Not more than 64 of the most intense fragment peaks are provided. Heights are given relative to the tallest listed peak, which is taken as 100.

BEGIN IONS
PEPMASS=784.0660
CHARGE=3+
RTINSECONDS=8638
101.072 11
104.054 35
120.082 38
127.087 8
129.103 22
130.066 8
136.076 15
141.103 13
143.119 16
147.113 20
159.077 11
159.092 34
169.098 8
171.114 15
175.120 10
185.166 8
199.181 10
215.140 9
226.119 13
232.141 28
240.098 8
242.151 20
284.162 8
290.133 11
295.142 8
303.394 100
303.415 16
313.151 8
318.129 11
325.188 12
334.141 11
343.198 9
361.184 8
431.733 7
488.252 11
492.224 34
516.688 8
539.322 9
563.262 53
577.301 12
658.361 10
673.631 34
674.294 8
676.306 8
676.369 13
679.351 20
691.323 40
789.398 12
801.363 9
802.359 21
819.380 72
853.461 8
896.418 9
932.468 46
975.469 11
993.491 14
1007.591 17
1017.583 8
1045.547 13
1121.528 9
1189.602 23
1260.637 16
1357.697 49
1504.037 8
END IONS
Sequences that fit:
  GALTYAVMWPAGSLIQQAMEGR | secure, 99%
Chemical formula: C104H164N28O30S2; Mass error: +6.5 ppm; Share of listed intensity explained: 67%; Bond coverage: 16 of 21; Neutral mass: 2349.176 Da; Residues whose order the peaks leave open: G1-L3, Y5-A6, M8-W9, G12-S13
Labelled peaks: [(819.380, "y7"), (563.262, "y5"), (1357.697, "y13"), (932.468, "y8"), (691.323, "y6"), (104.054, "imm M"), (492.224, "y4"), (159.092, "imm W"), (232.141, "y2"), (1189.602, "y11"), (802.359, "y7-NH3"), (679.351, "y13^2+"), (242.151, "b3"), (143.119, "AV-CO internal"), (1260.637, "y12"), (136.076, "imm Y"), (171.114, "AV internal"), (993.491, "b9"), (141.103, "PA-CO internal"), (226.119, "PAG internal"), (1045.547, "y9"), (676.369, "b7"), (577.301, "b6"), (325.188, "b4-H2O"), (789.398, "b8-H2O"), (975.469, "b9-H2O"), (290.133, "MW-CO internal"), (318.129, "MW internal"), (488.252, "b5-H2O"), (101.072, "a2"), (175.120, "y1"), (658.361, "b7-H2O"), (215.140, "LT internal"), (343.198, "b4"), (801.363, "y7-H2O"), (539.322, "PAGSLI internal"), (674.294, "y6-NH3"), (169.098, "PA internal"), (361.184, "y3"), (313.151, "PAGS internal")]

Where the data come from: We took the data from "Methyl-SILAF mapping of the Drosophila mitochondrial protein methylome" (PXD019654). Sample species: Drosophila melanogaster. Enzyme used for proteolysis: trypsin. The fragments were produced by HCD.